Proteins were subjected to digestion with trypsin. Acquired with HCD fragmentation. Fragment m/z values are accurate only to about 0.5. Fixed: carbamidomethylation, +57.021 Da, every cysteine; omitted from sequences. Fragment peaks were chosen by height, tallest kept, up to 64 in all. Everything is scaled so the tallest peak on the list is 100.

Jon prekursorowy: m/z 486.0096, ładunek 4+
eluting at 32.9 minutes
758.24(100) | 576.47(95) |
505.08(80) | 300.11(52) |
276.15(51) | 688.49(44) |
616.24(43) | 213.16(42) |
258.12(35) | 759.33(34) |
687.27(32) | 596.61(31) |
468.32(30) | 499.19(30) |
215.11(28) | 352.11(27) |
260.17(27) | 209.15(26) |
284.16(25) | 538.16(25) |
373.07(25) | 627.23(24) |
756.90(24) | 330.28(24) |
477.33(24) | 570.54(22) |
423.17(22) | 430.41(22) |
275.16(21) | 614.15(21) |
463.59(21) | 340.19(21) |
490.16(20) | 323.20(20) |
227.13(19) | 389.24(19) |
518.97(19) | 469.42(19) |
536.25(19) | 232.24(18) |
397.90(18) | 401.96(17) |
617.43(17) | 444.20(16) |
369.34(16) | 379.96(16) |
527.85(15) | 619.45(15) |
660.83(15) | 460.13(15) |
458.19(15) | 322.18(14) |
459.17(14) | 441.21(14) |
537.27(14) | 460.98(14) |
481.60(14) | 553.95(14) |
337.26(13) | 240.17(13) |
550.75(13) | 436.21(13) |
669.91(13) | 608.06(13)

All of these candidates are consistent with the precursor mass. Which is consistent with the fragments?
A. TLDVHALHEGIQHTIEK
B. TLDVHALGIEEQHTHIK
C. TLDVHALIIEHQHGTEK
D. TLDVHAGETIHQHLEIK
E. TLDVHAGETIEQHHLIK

The answer is TLDVHALHEGIQHTIEK, option A. Matched b and y ions: 20 for A, 14 for B, 13 for C, 14 for D and 13 for E.

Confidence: 0.99
Matched peaks: 215.11 (b2), 276.15 (y2), 330.28 (b3), 389.24 (y3), 444.20 (b8²⁺), 463.59 (y8²⁺), 490.16 (y4), 505.08 (y13³⁺), 527.85 (y9²⁺), 576.47 (y15³⁺), 596.61 (y10²⁺), 627.23 (y5), 688.49 (y12²⁺), 756.90 (y13²⁺)